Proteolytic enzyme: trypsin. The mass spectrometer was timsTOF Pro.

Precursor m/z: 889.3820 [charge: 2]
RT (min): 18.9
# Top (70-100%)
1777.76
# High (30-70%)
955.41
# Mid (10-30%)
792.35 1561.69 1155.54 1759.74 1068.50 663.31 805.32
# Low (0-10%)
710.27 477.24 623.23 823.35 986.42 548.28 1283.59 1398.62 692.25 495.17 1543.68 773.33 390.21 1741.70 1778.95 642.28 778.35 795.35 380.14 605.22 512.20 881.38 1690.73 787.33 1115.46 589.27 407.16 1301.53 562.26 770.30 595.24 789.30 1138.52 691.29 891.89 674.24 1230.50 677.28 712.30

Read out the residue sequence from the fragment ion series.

The precursor, m/z 889.3820 with charge state 2+, has neutral mass 1776.749 Da.

For the y series, read from the C-terminus and start from water plus a proton (19.018):
y ion 390.21: +371.19 = residues not identified by this step
y ion 477.24: +87.03 = S
y ion 548.28: +71.04 = A
y ion 663.31: +115.03 = D
y ion 792.35: +129.04 = E
y ion 955.41: +163.06 = Y
y ion 1068.50: +113.09 = L/I
y ion 1155.54: +87.04 = S
y ion 1283.59: +128.05 = Q
y ion 1398.62: +115.03 = D
y ion 1561.69: +163.07 = Y
y ion 1690.73: +129.04 = E
Going from the last y ion to the whole peptide (MH+): 87.03 = S

b-ion ladder, read starting at the N-terminus, from a single proton (1.007):
b ion 380.14: +379.13 = residues not identified by this step
b ion 495.17: +115.03 = D
b ion 623.23: +128.06 = Q
b ion 710.27: +87.04 = S
b ion 823.35: +113.08 = L/I
b ion 986.42: +163.07 = Y
b ion 1115.46: +129.04 = E
b ion 1301.53: +186.07 = a gap that may be W, or A + D, or E + G (this step gives no order)

Result: SEYDQSLYEDAS<gap 371.19>, incomplete where a mass is shown. Mass does not tell L from I, so L stands for either.

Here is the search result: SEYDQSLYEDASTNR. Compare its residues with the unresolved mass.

371.19 = TNR (calculated 371.192)
Its calculated mass is 1776.744 Da, and the precursor gives 1776.749.

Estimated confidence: firm
Ion assignments: 390.21 -> y3, 477.24 -> y4, 548.28 -> y5, 663.31 -> y6, 792.35 -> y7, 955.41 -> y8, 1068.50 -> y9, 1155.54 -> y10, 1283.59 -> y11, 1398.62 -> y12, 1561.69 -> y13, 1690.73 -> y14, 380.14 -> b3, 495.17 -> b4, 623.23 -> b5, 710.27 -> b6, 823.35 -> b7, 986.42 -> b8, 1115.46 -> b9, 1301.53 -> b11, 691.29 -> y12-NH3++, 1543.68 -> y13-H2O, 605.22 -> b5-H2O, 692.25 -> b6-H2O, 595.24 -> a5, 795.35 -> a7, 1777.76 -> precursor, 407.16 -> YDQ internal